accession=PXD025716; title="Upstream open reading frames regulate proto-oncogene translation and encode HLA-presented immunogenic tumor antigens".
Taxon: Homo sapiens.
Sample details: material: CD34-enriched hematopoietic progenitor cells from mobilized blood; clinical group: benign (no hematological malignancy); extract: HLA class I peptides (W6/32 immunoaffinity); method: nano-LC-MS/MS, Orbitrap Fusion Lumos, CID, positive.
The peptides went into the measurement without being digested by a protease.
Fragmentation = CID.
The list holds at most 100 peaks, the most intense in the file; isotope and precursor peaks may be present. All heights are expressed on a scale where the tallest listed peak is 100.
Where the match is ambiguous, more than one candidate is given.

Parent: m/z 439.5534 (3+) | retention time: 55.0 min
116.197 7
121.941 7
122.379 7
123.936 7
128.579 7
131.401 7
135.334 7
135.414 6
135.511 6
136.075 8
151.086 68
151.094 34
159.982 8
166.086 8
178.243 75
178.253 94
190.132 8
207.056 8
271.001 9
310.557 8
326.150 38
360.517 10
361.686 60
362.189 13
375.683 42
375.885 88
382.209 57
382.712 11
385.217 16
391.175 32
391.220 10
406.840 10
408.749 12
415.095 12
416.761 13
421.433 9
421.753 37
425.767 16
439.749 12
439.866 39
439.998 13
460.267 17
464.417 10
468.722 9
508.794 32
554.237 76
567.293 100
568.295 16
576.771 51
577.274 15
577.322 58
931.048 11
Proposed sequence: RSM(ox)YPVWKSF (near certain, 99%)
Chemical formula: C62H89N15O15S | Monoisotopic mass: 1315.6383 Da | Matched intensity: 30% | Bonds covered: 6 of 9 | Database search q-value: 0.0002 | Stretches of unproven order: R1-M3, K8-S9
Explained peaks:
| m/z | ion |
|---|---|
| 166.09 | y1 |
| 567.29 | y4 |
| 382.21 | y6²⁺ |
| 391.18 | b3 |
| 554.24 | b4 |
| 326.15 | b5²⁺ |
| 375.68 | b6²⁺ |
| 468.72 | b7²⁺ |
| 136.08 | imm(Y) |
| 382.71 | y6²⁺ 13C |
| 568.30 | y4 13C |